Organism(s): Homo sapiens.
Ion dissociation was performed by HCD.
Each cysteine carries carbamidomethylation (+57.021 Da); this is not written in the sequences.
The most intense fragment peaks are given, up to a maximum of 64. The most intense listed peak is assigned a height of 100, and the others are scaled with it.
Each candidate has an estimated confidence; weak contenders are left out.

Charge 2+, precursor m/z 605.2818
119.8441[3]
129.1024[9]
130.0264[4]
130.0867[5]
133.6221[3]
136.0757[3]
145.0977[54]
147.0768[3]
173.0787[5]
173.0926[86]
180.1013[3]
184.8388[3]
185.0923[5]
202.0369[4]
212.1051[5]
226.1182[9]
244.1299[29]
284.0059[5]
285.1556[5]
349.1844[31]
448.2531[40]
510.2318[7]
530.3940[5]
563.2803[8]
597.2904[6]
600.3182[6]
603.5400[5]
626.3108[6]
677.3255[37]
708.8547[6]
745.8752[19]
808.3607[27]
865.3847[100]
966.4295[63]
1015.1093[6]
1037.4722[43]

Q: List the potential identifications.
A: TAATGMNDVSSR
Estimated confidence: 0.99

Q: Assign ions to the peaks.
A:
ion	m/z
y8	865.3847
b2	173.0926
y9	966.4295
a2	145.0977
y10	1037.4722
y4	448.2531
y6	677.3255
y3	349.1844
b3	244.1299
y7	808.3607
b3-H2O	226.1182
y5	563.2803
y10-H2O(2+)	510.2318

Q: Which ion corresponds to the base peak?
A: Ion y8 is the peak at m/z 865.3847: the last 8 residues (GMNDVSSR), charge 1+.

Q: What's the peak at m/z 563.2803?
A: m/z: 563.2803 | Ion: y5 | Description: the last 5 residues (DVSSR), charge 1+

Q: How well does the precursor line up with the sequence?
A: Theoretical m/z = 605.2801, thus error = +2.9 ppm.

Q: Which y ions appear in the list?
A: y3, y4, y5, y6, y7, y8, y9 and y10.